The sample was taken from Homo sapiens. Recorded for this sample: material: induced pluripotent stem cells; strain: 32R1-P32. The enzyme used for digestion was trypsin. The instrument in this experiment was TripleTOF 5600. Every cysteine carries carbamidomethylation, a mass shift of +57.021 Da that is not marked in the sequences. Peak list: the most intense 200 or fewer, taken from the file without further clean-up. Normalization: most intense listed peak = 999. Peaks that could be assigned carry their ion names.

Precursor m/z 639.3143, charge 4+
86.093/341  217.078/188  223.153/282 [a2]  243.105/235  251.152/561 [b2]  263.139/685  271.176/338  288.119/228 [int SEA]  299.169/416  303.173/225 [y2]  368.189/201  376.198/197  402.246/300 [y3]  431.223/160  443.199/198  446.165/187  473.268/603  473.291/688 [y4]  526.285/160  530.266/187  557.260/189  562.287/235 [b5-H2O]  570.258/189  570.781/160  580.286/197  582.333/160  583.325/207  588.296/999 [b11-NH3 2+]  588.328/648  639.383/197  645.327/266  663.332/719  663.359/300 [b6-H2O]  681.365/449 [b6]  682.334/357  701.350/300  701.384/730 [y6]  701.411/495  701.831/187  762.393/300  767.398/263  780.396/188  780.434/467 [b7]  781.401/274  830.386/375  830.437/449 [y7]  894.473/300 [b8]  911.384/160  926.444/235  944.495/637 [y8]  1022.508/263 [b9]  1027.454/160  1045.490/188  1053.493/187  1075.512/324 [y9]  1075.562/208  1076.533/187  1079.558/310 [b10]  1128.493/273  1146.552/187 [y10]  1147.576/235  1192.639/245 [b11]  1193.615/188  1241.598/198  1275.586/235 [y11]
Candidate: HLLESTVNQGLSEAMNELDAVQR
Confidence: secure
Lower-ranked matches: n/a
PTMs: none; Chemical formula: C106H176N32O39S; Monoisotopic mass: 2553.2493 Da; Explained intensity: 41%; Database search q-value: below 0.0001; Protein match: Kinetochore protein NDC80 homolog (NDC80, O14777); Position in protein: 540-562; Measured neutral mass: 2553.228 Da; Residues the ladder does not order: H1-L2, L3-T6, L18-D19, Q22-R23